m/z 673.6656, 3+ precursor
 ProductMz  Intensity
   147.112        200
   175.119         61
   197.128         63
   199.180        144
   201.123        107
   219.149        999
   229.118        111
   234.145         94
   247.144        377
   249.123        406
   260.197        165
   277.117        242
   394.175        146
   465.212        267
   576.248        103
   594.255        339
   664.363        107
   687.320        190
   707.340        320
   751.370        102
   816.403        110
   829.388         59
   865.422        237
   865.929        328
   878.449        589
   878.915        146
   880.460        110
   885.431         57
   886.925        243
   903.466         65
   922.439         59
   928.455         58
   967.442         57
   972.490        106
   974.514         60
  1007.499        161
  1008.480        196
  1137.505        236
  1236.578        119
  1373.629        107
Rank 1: [Carbamyl]-FVVEKHVESDVLEAC[Carbamidomethyl]SK, probability 95%
PTMs: carbamylation on the N-terminus and carbamidomethylation on C15
Formula: C87H139N23O30S
Bond coverage: 11 of 16
Organism: Homo sapiens
Precursor neutral mass: 2017.975 Da
Order not fixed by the main ion series: F1-V2, V3-E4, E8-V11
Peak assignments: 147.112: y1; 234.145: y2; 394.175: y3; 465.212: y4; 594.255: y5; 707.340: y6; 1137.505: y10; 1236.578: y11; 1373.629: y12; 687.320: y12++; 751.370: y13++; 865.422: y15++; 576.248: y5-H2O; 865.929: y15++ 13C

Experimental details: Species sampled: Homo sapiens. Proteins were subjected to digestion with trypsin. Fragmentation was carried out by HCD.